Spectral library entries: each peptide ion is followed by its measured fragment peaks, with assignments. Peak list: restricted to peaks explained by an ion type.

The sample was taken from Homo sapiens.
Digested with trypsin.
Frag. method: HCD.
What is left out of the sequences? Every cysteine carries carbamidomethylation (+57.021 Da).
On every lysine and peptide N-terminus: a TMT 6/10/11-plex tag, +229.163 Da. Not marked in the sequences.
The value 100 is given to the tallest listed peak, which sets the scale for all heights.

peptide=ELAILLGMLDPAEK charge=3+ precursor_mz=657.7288
102.06 3 immonium E
104.05 49 immonium M
141.10 15 internal-PA-CO
143.12 4 internal-LG-CO
161.07 3 internal-GM-CO
169.10 6 internal-PA
171.11 4 internal-LG
189.07 14 internal-GM
201.12 5 internal-LD-CO
227.18 5 internal-IL
229.12 3 internal-LD
230.17 44 intact tag
284.12 4 internal-DPA
302.15 4 internal-LGM
331.22 4 a_1
337.21 16 y_4²⁺
359.21 12 b_1
376.28 53 y_1
444.30 6 a_2
472.30 13 b_2
487.31 6 y_2-H2O
505.32 33 y_2
543.33 56 b_3
576.36 43 y_3
673.41 100 y_4
769.50 73 b_5
788.43 14 y_5
882.59 15 b_6
901.52 4 y_6
939.61 34 b_7
Confidence: confident

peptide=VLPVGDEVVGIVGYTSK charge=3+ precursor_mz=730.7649
102.06 36 immonium E
136.08 23 immonium Y
143.12 11 internal-GI-CO
157.10 8 internal-VG
171.11 6 internal-GI
173.06 10 internal-GD
199.14 4 internal-VV
230.17 64 intact tag
245.08 10 internal-DE
256.17 6 internal-VVG
270.18 6 internal-VGI
301.24 4 a_1
302.10 19 internal-GDE
329.24 16 b_1
369.18 11 internal-PVGD
376.28 54 y_1
442.32 55 b_2
463.31 52 y_2
498.22 6 internal-PVGDE
564.36 45 y_3
638.44 35 b_4
695.47 15 b_5
727.42 33 y_4
766.43 5 y_5-H2O
784.44 100 y_5
810.49 48 b_6
883.51 37 y_6
911.54 10 a_7
939.54 100 b_7
1010.61 5 a_8
1020.59 6 b_8-H2O
1038.60 43 b_8
1053.62 13 y_8
1137.67 10 b_9
1194.70 41 b_10
Confidence: confident